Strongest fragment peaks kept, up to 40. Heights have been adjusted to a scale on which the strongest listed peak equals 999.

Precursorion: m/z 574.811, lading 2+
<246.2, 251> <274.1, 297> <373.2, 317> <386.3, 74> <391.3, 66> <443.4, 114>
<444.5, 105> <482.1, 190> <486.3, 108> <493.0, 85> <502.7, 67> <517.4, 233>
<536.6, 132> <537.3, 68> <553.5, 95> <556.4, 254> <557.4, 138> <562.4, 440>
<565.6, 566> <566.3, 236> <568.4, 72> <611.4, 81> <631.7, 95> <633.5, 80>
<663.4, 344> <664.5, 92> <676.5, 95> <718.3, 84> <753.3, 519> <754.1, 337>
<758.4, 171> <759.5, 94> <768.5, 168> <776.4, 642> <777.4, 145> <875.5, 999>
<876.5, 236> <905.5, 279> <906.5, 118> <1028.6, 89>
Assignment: C(pam)VVLTGFGGPK
Confidence: favoured, 75%
Alternatives: something unlisted, outside chance, 25%
Observed mass: 1147.607 Da
Marked peaks:
875.5  y9
776.4  y8
565.6  precursor-H2O++
562.4  y6
663.4  y7
373.2  b3
274.1  b2
905.5  b9
246.2  a2
876.5  y9 M+1
777.4  y8 M+1
906.5  b9 M+1
486.3  b4
664.5  y7 M+1

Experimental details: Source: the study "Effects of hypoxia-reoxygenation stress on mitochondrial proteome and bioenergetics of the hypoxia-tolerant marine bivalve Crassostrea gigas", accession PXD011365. Organism of origin: Magallana gigas. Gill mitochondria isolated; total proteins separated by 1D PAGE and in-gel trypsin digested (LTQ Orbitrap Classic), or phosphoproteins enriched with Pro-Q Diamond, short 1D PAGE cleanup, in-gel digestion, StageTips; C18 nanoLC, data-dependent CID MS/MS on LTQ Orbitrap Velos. Experimental condition: material: gill mitochondria; extract: phosphoprotein-enriched mitochondrial proteins. Enzymatic digestion was performed using trypsin. Peptide fragmentation: CID. Expect fragment mass errors of up to 0.5 m/z.